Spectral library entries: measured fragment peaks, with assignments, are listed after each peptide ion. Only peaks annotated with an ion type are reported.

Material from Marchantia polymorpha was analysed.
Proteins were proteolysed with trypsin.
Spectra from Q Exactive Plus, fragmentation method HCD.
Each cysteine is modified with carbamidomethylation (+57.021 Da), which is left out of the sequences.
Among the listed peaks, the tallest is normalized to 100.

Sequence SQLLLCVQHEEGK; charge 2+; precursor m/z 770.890
101.071 67 immonium Q
129.102 26 y1-H2O
147.113 18 y1
216.097 100 b2
329.182 69 b3
442.266 16 b4
531.289 13 b9-H2O²⁺
599.280 20 y5
663.344 13 y11²⁺
718.863 31 y12-NH3²⁺
986.433 46 y8
1099.518 54 y9
1212.610 29 y10
1325.680 14 y11
ID confidence: high, 95%

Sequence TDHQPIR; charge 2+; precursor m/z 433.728
110.072 54 immonium H
112.087 2 immonium R-NH3
158.092 6 y1-NH3
175.119 37 y1
189.087 8 a2
217.082 6 b2
253.093 9 DH internal
266.125 23 HQ internal
288.202 2 y2
325.690 91 y5²⁺
336.130 17 b3-H2O
354.140 26 b3
367.243 2 y3-H2O
368.230 5 y3-NH3
374.199 4 y6-H2O²⁺
374.693 4 y6-NH3²⁺
381.151 4 DHQ internal
383.203 23 y6²⁺
385.255 100 y3
424.723 26 prec-H2O²⁺
454.203 3 a4
464.189 7 b4-H2O
482.199 14 b4
495.304 13 y4-H2O
496.288 12 y4-NH3
513.314 55 y4
650.373 25 y5
765.396 4 y6
ID confidence: very high, 99%

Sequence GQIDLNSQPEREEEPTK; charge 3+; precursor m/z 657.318
101.071 11 immonium Q
129.102 29 y1-H2O
130.086 10 y1-NH3
147.112 24 y1
158.092 10 a2
169.060 50 b2-NH3
186.087 100 b2
228.135 12 LN internal
229.118 12 y4-NH3²⁺
299.172 9 b3
345.212 41 y3
665.323 16 y11²⁺
722.336 31 y12²⁺
778.879 40 y13²⁺
836.392 94 y14²⁺
892.935 85 y15²⁺
1114.532 22 y9
ID confidence: very high, 99%

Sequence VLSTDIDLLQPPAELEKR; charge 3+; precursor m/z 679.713
101.071 8 immonium Q
175.118 6 y1
185.164 59 a2
201.123 8 LS internal
213.159 25 b2
229.117 11 DI internal
242.149 7 LQ internal
286.102 3 STD-H2O internal
300.191 3 b3
303.212 6 y2
304.112 7 STD internal
342.201 6 IDL internal
344.143 5 DID internal
383.227 2 b4-H2O
417.197 6 LSTD internal
421.738 6 y7²⁺
457.227 4 DIDL internal
470.264 41 y8²⁺
525.290 5 y9-H2O²⁺
525.781 8 y9-NH3²⁺
545.341 2 y4
637.317 2 PPAELE internal
726.366 2 b7-H2O
744.376 6 b7
745.415 3 y6
839.445 3 b8-H2O
842.470 15 y7
857.465 4 b8
912.985 13 y16²⁺
921.503 2 y8-H2O
922.497 2 y8-NH3
939.522 100 y8
969.519 3 y17²⁺
1050.557 6 y9-NH3
1067.579 16 y9
1180.662 8 y10
1293.735 2 y11
1408.776 3 y12
ID confidence: very high, 99%

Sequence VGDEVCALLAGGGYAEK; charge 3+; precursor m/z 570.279
101.071 4 AG-CO internal
102.055 7 immonium E
129.066 6 AG internal
129.102 15 a2
130.086 7 y1-NH3
133.043 6 immonium C(cam)
136.075 15 immonium Y
147.113 15 y1
157.097 4 b2
157.133 8 AL-CO internal
173.055 5 GD internal
185.128 8 AL internal
201.087 4 AE internal
232.074 8 CA internal
245.076 4 DE internal
258.145 11 y2-H2O
272.124 4 b3
276.154 13 y2
302.098 5 GDE internal
331.142 8 VCA internal
344.145 4 DEV internal
345.158 10 CAL internal
347.192 17 y3
401.167 10 b4
444.226 5 VCAL internal
500.235 6 b5
510.254 6 y4
567.273 9 y5
624.298 24 y6
660.263 7 b6
681.318 100 y7
703.303 5 a7
713.290 4 b7-H2O
731.301 39 b7
752.355 80 y8
816.386 6 a8
826.367 5 b8-H2O
844.384 34 b8
865.438 29 y9
957.463 5 b9
ID confidence: very high, 99%

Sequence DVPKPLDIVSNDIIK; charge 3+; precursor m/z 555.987
129.102 40 y1-H2O
130.086 5 y1-NH3
147.112 10 y1
183.148 8 PL-CO internal
187.107 100 a2
201.122 5 LD-CO internal
211.143 4 PL internal
215.102 16 b2
226.154 32 PK internal
229.118 5 LD internal
260.196 9 y2
317.107 15 SND internal
326.169 10 PLD internal
373.278 4 y3
416.174 4 VSND internal
430.191 9 SNDI internal
431.235 9 b8-NH3²⁺
439.257 5 PLDI internal
551.317 24 PKPLD internal
602.351 6 y5
613.848 8 y11²⁺
664.400 26 PKPLDI internal
677.897 3 y12²⁺
689.380 53 y6
726.420 6 y13²⁺
765.410 19 b7
788.446 23 y7
878.492 8 b8
901.530 5 y8
1016.558 6 y9
1226.693 22 y11
ID confidence: very high, 99%